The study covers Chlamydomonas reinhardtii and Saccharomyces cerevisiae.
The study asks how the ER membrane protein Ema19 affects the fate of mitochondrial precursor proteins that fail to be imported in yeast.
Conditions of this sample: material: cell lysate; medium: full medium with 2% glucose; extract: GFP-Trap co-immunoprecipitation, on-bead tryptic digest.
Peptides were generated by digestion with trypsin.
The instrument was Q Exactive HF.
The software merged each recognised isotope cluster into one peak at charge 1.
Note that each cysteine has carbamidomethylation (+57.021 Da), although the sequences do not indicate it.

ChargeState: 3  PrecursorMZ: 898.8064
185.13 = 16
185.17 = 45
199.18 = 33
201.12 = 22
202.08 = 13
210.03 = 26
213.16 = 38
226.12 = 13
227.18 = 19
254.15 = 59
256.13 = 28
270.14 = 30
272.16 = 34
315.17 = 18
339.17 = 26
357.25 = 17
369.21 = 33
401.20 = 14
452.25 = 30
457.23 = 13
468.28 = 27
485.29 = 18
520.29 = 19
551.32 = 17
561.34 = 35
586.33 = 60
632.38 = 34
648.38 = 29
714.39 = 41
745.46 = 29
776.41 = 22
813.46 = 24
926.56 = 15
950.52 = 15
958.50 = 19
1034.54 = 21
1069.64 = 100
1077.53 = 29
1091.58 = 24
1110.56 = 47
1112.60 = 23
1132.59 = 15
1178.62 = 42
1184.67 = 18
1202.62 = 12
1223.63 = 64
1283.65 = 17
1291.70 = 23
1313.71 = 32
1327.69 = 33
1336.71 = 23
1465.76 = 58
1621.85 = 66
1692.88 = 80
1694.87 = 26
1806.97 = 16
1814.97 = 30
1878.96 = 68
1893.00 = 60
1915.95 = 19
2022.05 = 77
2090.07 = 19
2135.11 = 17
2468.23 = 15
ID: LISNLSSTPM[Oxidation]ETLLSGLSADKPFTR, 90%
PTMs: oxidation on M10; Calculated mass: 2693.3946 Da; Share of listed intensity explained: 17%; Cleavages seen: 8 of 24; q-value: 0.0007; Order taken from the database: S3-L5, S6-T8, P9-L13, G16-D20, P22-R25
Assigned peaks: 199.18 a2, 227.18 b2, 520.29 y4, 648.38 y5, 1077.53 y20²⁺, 1091.58 y10, 1178.62 y11, 1291.70 y12, 1814.97 y17-CH4SO, 1878.96 y17, 2090.07 y20-CH4SO, 2468.23 y23